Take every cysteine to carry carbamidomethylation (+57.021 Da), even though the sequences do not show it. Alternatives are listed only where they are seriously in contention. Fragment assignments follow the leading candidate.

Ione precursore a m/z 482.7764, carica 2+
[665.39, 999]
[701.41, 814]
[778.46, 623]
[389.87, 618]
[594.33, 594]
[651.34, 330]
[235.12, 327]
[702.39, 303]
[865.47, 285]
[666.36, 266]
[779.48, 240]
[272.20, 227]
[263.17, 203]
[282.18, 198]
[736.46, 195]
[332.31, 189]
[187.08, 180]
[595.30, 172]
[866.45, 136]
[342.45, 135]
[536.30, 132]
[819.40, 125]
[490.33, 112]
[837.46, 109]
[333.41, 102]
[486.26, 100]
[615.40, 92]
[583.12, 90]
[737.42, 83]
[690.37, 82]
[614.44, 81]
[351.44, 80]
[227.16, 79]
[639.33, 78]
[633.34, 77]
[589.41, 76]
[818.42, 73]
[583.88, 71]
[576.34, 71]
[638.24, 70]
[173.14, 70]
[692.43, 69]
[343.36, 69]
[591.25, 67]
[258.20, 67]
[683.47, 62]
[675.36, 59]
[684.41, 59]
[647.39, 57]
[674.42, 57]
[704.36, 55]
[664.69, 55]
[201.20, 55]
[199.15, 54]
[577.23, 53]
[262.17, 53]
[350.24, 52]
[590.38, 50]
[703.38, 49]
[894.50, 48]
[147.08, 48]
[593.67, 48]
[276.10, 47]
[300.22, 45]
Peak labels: y1 147.08; y3 332.31; y5 594.33; y6 665.39; y7 778.46; y7^2 389.87; y8 865.47; b2 187.08; b3 300.22; b6 633.34; b7 690.37; b8 818.42; y2-NH3 258.20; y5-H2O 576.34; y6-H2O 647.39; b3-H2O 282.18; b6-H2O 615.40; a3 272.20; a5 490.33; y5+i 595.30; y6+i 666.36; y7+i 779.48; y8+i 866.45
Possible identities:
#1 VSLAFDGKK (secure)
Modifications: none | Elemental formula: C44H73N11O13 | Calculated mass: 963.5389 Da | Share of listed intensity explained: 54% | Bond coverage: 7 of 8 | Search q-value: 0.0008 | Protein match: DUF2796 domain-containing protein (B9G79_13115, A0A1Z3NAG2) | Protein positions: 32-40 | Precursor neutral mass: 963.538 Da | Residues the ladder does not order: F5-D6

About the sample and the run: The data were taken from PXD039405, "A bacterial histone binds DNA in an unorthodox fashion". Recorded for this sample: organism: Bdellovibrio bacteriovorus; material: cells; extract: sucrose gradient top fraction (soluble cytosolic proteins); method: LTQ Orbitrap Velos, CID, 120 min stepped gradient. Proteins were cut into peptides with trypsin. Tandem mass spectra were obtained by CID. Fragments were measured at unit resolution, so match them within 0.5 m/z.